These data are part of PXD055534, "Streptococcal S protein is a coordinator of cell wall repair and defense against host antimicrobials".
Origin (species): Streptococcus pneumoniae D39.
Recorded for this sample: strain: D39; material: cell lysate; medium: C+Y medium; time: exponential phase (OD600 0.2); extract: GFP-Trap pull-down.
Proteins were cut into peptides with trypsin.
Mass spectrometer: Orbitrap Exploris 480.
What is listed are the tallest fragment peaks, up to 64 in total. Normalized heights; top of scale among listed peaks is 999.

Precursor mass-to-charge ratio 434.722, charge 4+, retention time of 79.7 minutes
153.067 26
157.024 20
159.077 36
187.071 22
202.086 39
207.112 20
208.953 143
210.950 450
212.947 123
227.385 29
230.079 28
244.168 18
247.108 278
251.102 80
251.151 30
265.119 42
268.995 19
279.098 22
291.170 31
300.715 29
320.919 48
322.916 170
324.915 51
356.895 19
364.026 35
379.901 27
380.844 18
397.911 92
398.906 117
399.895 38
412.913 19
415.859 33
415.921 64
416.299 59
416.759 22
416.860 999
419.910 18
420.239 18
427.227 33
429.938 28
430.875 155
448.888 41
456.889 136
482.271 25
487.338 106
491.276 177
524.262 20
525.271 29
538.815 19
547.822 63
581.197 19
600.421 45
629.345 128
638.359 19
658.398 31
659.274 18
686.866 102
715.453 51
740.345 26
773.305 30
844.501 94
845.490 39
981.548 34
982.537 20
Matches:
1. EYADYLHEDLAIRK (99%)
PTMs: none | Formula: C78H118N20O25 | Theoretical neutral mass: 1734.8577 Da | Protein: Small ribosomal subunit protein uS3 (rpsC, Q04MN0) | Location: 27-40 | Species: Streptococcus pneumoniae | Measured neutral mass: 1734.859 Da | Order not fixed by the main ion series: E1-A3, I12-K14
Peak labels: 416.299 is y3 | 487.338 is y4 | 244.168 is y4²⁺ | 600.421 is y5 | 300.715 is y5²⁺ | 715.453 is y6 | 844.501 is y7 | 981.548 is y8 | 491.276 is y8²⁺ | 547.822 is y9²⁺ | 629.345 is y10²⁺ | 419.910 is y10³⁺ | 686.866 is y11²⁺ | 482.271 is y8-H2O²⁺ | 538.815 is y9-H2O²⁺ | 265.119 is a2